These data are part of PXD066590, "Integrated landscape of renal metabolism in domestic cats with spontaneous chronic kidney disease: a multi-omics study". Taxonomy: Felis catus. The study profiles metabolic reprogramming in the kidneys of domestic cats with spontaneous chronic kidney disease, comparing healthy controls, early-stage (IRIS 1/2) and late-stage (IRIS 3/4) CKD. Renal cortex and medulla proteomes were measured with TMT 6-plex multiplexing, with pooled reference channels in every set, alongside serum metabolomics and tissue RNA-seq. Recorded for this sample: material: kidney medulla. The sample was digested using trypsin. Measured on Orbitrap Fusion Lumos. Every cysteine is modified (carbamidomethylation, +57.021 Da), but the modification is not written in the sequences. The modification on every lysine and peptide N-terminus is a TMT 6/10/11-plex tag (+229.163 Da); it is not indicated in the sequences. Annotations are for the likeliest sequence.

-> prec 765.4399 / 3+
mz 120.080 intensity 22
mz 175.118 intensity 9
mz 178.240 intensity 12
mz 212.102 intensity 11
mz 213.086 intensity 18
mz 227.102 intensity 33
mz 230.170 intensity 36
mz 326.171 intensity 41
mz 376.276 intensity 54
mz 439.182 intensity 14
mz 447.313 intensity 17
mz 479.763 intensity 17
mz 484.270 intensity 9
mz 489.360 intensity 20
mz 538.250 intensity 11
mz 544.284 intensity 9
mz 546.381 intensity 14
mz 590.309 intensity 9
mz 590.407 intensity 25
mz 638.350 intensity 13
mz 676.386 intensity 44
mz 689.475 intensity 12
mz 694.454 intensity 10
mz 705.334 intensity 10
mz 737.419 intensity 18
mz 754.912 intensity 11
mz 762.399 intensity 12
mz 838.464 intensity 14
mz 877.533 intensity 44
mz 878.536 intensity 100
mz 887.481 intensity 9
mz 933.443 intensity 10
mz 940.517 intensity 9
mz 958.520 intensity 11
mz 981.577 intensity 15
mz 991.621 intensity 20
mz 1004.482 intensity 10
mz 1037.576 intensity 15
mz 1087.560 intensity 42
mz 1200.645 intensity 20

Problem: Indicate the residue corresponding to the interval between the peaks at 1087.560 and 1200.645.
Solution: The residue mass of leucine or isoleucine (L/I) is 113.084, which matches the gap of 113.085.

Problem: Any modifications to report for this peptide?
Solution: None.

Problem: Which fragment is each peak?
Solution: 120.08 is immonium F, 230.17 is whole tag, 376.28 is y1, 489.36 is y2, 590.41 is y3, 638.35 is internal PNAELI, 676.39 is b4, 689.48 is y4, 887.48 is b6, 940.52 is b7-H2O, 958.52 is b7, 981.58 is y6, 1087.56 is b8, 1200.65 is b9

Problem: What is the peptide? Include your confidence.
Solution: FGIEPNAELIYEVTLK, probability 0.99

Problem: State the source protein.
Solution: peptidylprolyl isomerase (FKBP5, A0ABI7ZQD1), residues 233 to 248.

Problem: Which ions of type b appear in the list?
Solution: b4, b6, b7, b8 and b9.